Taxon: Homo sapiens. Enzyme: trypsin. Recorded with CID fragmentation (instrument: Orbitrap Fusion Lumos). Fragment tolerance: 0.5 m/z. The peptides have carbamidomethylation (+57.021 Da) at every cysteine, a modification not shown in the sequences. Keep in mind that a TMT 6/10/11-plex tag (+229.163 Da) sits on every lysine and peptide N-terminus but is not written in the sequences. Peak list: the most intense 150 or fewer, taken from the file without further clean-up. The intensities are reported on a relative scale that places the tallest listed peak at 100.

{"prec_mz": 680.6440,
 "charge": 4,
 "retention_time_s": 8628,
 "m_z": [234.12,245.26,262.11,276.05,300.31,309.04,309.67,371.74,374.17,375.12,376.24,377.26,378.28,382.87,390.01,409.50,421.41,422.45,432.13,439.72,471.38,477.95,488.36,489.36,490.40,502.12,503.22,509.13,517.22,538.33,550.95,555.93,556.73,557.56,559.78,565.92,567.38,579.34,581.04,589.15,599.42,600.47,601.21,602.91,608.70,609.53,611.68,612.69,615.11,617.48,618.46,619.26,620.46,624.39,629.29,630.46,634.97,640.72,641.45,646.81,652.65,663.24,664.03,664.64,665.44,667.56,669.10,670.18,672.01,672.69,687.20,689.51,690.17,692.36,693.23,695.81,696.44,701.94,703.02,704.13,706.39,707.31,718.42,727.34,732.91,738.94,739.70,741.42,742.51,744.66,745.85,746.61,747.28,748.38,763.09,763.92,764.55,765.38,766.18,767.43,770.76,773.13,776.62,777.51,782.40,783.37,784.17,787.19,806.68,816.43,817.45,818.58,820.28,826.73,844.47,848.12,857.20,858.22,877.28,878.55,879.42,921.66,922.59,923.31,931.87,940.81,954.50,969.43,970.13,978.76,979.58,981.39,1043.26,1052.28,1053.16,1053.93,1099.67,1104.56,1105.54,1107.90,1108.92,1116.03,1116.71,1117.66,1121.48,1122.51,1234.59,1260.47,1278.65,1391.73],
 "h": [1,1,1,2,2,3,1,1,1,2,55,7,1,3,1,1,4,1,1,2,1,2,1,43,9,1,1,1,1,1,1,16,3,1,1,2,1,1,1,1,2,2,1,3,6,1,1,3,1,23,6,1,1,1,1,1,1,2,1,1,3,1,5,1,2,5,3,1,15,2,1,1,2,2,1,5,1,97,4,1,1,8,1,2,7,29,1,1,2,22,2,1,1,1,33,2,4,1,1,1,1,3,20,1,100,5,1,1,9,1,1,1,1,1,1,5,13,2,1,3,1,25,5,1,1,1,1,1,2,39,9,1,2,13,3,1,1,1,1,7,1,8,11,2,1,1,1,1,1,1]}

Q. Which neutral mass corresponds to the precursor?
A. Evaluating 4 × (m/z − 1.00728) gives 2718.547 Da.

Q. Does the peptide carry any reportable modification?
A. Modifications to report: none.

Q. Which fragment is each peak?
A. [(376.24, "y1 +K"), (489.36, "y2 +I"), (617.48, "y3 +Q"), (764.55, "y4 +F"), (382.87, "y4^2"), (878.55, "y5 +N"), (742.51, "b5"), (555.93, "b8^2 +VLR"), (763.09, "b12^2"), (806.68, "b13^2 +S"), (857.20, "b14^2 +T"), (921.66, "b15^2 +E"), (978.76, "b16^2 +N"), (1052.28, "b17^2 +F"), (1116.03, "b18^2 +Q"), (600.47, "y3-NH3"), (848.12, "b14-H2O^2"), (377.26, "y1 13C"), (490.40, "y2 13C"), (618.46, "y3 13C"), (765.38, "y4 13C"), (879.42, "y5 13C")]

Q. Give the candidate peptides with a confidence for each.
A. DLGNLVLRPFGLSTENFQIK, confident

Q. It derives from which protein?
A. Tetratricopeptide repeat protein 1 (TTC1, Q99614), residues 253 to 272.

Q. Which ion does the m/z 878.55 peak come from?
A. Identity of m/z 878.55: y5 - the last 5 residues (NFQIK), charge 1+.